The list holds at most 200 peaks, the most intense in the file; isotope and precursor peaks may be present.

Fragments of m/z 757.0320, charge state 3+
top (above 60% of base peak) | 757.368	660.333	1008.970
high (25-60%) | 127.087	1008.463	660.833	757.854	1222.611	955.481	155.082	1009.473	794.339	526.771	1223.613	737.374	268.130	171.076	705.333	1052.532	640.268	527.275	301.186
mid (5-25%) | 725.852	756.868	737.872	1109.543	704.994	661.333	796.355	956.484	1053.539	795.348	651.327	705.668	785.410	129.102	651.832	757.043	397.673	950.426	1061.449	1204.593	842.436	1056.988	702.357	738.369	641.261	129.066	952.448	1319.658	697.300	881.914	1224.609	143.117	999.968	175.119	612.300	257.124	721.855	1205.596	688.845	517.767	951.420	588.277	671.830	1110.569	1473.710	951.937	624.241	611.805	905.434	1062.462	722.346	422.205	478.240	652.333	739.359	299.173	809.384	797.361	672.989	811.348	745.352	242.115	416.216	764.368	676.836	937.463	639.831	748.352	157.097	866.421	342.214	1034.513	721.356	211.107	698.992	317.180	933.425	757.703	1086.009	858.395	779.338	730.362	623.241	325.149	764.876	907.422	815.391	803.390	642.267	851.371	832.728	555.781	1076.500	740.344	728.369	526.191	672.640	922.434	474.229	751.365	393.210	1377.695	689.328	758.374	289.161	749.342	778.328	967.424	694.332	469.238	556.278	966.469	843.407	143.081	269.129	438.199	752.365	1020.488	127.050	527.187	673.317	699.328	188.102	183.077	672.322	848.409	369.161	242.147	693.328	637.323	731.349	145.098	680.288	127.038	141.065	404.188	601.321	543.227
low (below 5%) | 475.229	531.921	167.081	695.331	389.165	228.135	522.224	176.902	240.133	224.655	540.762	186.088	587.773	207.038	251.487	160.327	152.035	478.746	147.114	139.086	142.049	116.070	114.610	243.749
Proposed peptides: {"VGPP(+15.99)GSNGNPGPP(+15.99)GPP(+15.99)GPSGKDGPK": "85%"}
PTMs: oxidation on P4, oxidation on P13 and oxidation on P16 | Matched intensity: 53% | Backbone bonds with an ion: 16 of 24 | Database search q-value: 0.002 | Protein match: Collagen alpha-1(II) chain (COL2A1, P02458) | Location: 905-929 | Neutral mass: 2268.074 Da
Explained peaks: [(127.087, "int GP-CO"), (129.102, "a2+"), (139.086, "b2-H2O+"), (143.081, "int P(+15.99)G-CO"), (147.114, "y1+"), (155.082, "int GP"), (157.097, "b2+"), (171.076, "int P(+15.99)G"), (211.107, "int PP(+15.99)"), (242.115, "int GPS"), (268.130, "int GPP(+15.99)"), (301.186, "y3+"), (325.149, "int GPP(+15.99)G"), (393.210, "y8++"), (416.216, "y4+"), (422.205, "int PGPP(+15.99)G"), (438.199, "int P(+15.99)GPP(+15.99)G"), (469.238, "y10-H2O++"), (478.240, "y10++"), (478.746, "y10++ isotope"), (517.767, "y11-H2O++"), (526.771, "y11++"), (527.275, "y11++ isotope"), (601.321, "y6+"), (611.805, "y13++"), (651.327, "y14-H2O++"), (651.832, "y14-H2O++ isotope"), (652.333, "y14-H2O++ 2nd isotope"), (660.333, "y14++"), (660.833, "y14++ isotope"), (661.333, "y14++ 2nd isotope"), (688.845, "y15++"), (728.369, "y16-H2O++"), (737.374, "y16++"), (737.872, "y16++ isotope"), (738.369, "y16++ 2nd isotope"), (751.365, "prec-NH3+++"), (779.338, "b9-NH3+"), (785.410, "y8+"), (796.355, "b9+"), (797.361, "b9+ isotope"), (842.436, "y9+"), (922.434, "a11+"), (937.463, "y10-H2O+"), (950.426, "b11+"), (951.937, "y21++"), (955.481, "y10+"), (956.484, "y10+ isotope"), (999.968, "y22-NH3++"), (1008.463, "y22++"), (1008.970, "y22++ isotope"), (1009.473, "y22++ 2nd isotope"), (1034.513, "y11-H2O+"), (1052.532, "y11+"), (1053.539, "y11+ isotope"), (1056.988, "y23++"), (1076.500, "y24-H2O++"), (1109.543, "y12+"), (1204.593, "y13-H2O+"), (1205.596, "y13-H2O+ isotope"), (1222.611, "y13+"), (1223.613, "y13+ isotope"), (1224.609, "y13+ 2nd isotope"), (1319.658, "y14+"), (1473.710, "y16+")]

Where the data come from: Organism: Homo sapiens. FFPE sections lysed in SDS/TEAB, sonicated, S-Trap trypsin digestion, R3 desalting; nanoLC (UltiMate 3000) on Q Exactive HF Orbitrap, DDA, label-free. Experimental condition: material: intervertebral disc; clinical group: degenerative disc disease. Digestion was done with trypsin. The instrument was Q Exactive HF, and the fragmentation method was HCD.